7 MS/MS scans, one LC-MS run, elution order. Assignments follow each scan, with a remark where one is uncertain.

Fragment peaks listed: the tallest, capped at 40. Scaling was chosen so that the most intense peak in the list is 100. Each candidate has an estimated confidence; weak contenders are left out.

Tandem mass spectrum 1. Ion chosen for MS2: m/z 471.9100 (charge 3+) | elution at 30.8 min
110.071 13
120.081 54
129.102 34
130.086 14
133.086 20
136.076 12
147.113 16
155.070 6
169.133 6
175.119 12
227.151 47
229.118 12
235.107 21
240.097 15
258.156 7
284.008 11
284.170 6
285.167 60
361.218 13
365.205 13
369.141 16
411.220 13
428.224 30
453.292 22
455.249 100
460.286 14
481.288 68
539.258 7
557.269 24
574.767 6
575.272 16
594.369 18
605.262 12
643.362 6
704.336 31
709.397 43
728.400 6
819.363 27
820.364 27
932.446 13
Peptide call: RQPVLDFESGHK via the M+1 peak (fairly confident)
Calculated monoisotopic mass: 1411.7208 Da
Peak identities: 110.07: immonium H, 120.08: immonium F, 129.10: y1-H2O, 130.09: y1-NH3, 147.11: y1, 229.12: int LD, 284.17: y2, 285.17: b2, 428.22: y4, 453.29: a4, 481.29: b4, 539.26: y5-H2O, 557.27: y5, 594.37: b5, 704.34: y6, 709.40: b6, 819.36: y7, 820.36: y7 M+1, 932.45: y8

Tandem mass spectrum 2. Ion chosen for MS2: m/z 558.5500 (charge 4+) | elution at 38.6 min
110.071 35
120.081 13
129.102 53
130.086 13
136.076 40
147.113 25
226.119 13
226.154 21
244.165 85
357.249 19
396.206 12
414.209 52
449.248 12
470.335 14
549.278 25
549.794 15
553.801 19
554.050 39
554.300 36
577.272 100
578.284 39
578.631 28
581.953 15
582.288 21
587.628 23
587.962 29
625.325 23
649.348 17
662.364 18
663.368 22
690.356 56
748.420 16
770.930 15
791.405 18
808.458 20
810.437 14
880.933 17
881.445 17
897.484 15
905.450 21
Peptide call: REQYITN[Deamidated]KEFLNSHLLPK (leaning); alternatively REQYITNKEFLNSHLLPK via the M+1 peak (doubtful); alternatively REQYITNKEFLN[Deamidated]SHLLPK (doubtful)
Peak identities (first sequence): 110.07: immonium H, 120.08: immonium F, 129.10: y1-H2O, 130.09: y1-NH3, 136.08: immonium Y, 147.11: y1, 226.15: y2-H2O, 244.17: y2, 357.25: y3, 396.21: b6++, 414.21: b3, 470.34: y4, 549.28: a4, 554.05: p-H2O++++, 554.30: p-H2O++++ M+1, 577.27: b4, 582.29: b9++, 587.96: b14+++, 649.35: y16+++, 662.36: a5, 690.36: b5, 791.41: b6

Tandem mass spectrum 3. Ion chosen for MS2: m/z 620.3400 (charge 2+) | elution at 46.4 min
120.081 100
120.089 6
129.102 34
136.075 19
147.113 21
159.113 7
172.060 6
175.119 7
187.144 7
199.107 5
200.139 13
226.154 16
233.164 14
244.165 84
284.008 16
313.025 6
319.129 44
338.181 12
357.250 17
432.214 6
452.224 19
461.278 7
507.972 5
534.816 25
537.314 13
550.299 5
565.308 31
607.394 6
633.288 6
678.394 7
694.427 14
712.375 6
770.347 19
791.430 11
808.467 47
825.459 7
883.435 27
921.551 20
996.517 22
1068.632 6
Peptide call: [Acetyl]-EFLNSHLLPK (confident)
Calculated monoisotopic mass: 1238.6659 Da
Peak identities: 120.08: immonium F, 129.10: y1-H2O, 147.11: y1, 172.06: b1, 226.15: y2-H2O, 244.17: y2, 319.13: b2, 338.18: int SHL, 357.25: y3, 432.21: b3, 452.22: int LNSH, 461.28: y8++, 534.82: y9++, 607.39: y5, 633.29: b5, 694.43: y6, 770.35: b6, 808.47: y7, 883.44: b7, 921.55: y8, 996.52: b8

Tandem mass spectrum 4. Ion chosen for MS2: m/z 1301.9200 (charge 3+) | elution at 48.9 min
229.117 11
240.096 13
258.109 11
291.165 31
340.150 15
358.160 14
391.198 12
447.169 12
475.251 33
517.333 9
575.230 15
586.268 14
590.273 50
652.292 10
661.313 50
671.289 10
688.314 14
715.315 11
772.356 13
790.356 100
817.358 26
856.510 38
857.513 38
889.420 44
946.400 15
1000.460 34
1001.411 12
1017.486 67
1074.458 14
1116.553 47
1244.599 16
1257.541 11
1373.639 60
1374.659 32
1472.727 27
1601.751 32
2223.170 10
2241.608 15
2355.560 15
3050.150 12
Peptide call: STEEQLEEQQQQEEEVEEVEVEQVQVEADAQEK via the M+1 peak (fairly confident)
Calculated monoisotopic mass: 3901.7349 Da
Peak identities: 229.12: int EV, 240.10: int EQ-H2O, 258.11: int EQ, 340.15: int EEV-H2O, 358.16: int EEV, 447.17: b4, 475.25: y4, 575.23: b5, 590.27: y5, 661.31: y6, 671.29: b6-NH3, 688.31: b6, 772.36: y7-H2O, 790.36: y7, 817.36: b7, 889.42: y8, 946.40: b8, 1000.46: y9-NH3, 1017.49: y9, 1074.46: b9, 1116.55: y10, 1244.60: y11, 1373.64: y12, 1472.73: y13, 1601.75: y14

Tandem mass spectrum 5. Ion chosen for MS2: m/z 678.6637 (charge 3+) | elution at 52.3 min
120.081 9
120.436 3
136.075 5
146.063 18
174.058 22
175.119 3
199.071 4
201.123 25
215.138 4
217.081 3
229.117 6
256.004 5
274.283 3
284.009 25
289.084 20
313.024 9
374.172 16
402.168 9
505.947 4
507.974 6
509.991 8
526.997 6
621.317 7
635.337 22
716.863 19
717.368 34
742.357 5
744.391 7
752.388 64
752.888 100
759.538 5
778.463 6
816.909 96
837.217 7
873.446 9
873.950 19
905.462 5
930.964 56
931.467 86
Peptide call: [Acetyl]-MDIEAYFERIGYKNSR (fairly confident)
Calculated monoisotopic mass: 2032.9677 Da
Peak identities: 120.08: immonium F, 136.08: immonium Y, 146.06: a1, 174.06: b1, 175.12: y1, 201.12: int DI-CO, 229.12: int DI, 289.08: b2, 374.17: a3, 402.17: b3, 635.34: y10++, 716.86: y11++, 752.39: y12++, 752.89: y12++ M+1, 816.91: y13++, 873.45: y14++, 873.95: y14++ M+1, 930.96: y15++, 931.47: y15++ M+1

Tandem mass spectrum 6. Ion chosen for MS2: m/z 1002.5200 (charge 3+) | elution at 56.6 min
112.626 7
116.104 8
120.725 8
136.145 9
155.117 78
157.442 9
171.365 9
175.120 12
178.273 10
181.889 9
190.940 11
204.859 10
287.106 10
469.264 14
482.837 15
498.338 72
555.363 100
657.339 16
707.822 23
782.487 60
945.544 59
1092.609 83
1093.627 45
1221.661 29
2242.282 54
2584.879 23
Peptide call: [Acetyl]-LVLDKDMAEEGVLEEAEFYNIGPLIR (fairly confident)
Calculated monoisotopic mass: 3004.5103 Da
Peak identities: 175.12: y1, 498.34: y4, 555.36: y5, 782.49: y7, 945.54: y8, 1092.61: y9, 1221.66: y10

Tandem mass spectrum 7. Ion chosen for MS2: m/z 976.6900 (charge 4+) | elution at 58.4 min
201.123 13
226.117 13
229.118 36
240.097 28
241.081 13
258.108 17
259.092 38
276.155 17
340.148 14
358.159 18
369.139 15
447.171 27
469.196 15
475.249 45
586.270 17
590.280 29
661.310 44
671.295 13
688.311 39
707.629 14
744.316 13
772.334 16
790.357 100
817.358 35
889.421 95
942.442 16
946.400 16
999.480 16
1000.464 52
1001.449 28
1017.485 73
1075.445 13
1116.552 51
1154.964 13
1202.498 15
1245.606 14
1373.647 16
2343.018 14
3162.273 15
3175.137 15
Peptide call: STEEQLEEQQQQEEEVEEVEVEQVQVEADAQEK via the M+1 peak (leaning); alternatively STEEQLEEQ[Deamidated]QQQEEEVEEVEVEQVQVEADAQEK (doubtful)
Peak identities (first sequence): 201.12: int EV-CO, 229.12: int EV, 240.10: int EQ-H2O, 241.08: int EE-H2O, 258.11: int EQ, 259.09: int EE, 276.16: y2, 340.15: int EEV-H2O, 358.16: int EEV, 447.17: b4, 475.25: y4, 590.28: y5, 661.31: y6, 671.30: b6-NH3, 688.31: b6, 772.33: y7-H2O, 790.36: y7, 817.36: b7, 889.42: y8, 946.40: b8, 999.48: y9-H2O, 1000.46: y9-NH3, 1017.49: y9, 1116.55: y10, 1202.50: b10, 1373.65: y12

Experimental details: Organism: Homo sapiens. Enzyme used for proteolysis: trypsin. Ion dissociation was performed by HCD.